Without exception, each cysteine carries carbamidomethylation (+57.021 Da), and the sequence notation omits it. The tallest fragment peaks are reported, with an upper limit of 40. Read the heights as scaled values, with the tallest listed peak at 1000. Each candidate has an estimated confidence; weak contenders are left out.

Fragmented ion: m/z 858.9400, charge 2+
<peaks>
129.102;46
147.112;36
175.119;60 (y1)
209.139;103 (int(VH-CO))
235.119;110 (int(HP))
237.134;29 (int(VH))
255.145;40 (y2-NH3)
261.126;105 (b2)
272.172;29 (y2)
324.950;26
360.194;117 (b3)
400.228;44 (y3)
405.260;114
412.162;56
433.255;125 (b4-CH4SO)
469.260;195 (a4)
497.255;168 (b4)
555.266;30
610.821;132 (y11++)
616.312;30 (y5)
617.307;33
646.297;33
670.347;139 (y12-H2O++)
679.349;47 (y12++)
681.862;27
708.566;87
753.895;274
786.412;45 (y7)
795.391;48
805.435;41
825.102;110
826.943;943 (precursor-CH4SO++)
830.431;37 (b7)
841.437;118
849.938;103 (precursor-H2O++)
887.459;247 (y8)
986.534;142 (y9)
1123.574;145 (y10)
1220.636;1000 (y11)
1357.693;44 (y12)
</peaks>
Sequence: IM[+15.9949]VHPHVTAVSEQPR - 0.99
Elemental formula: C74H121N23O22S | Explained intensity: 79% | Cleavages seen: 11 of 14 | Protein's organism: Homo sapiens | Order taken from the database: I1-M2, A9-V10, S11-E12

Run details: This sample is of Homo sapiens origin. Sample details: run type: fraction series; strain: HEK293; material: cells; dose: 250 µg peptide; fraction: 06. The digesting enzyme was trypsin. Spectra were acquired by HCD fragmentation.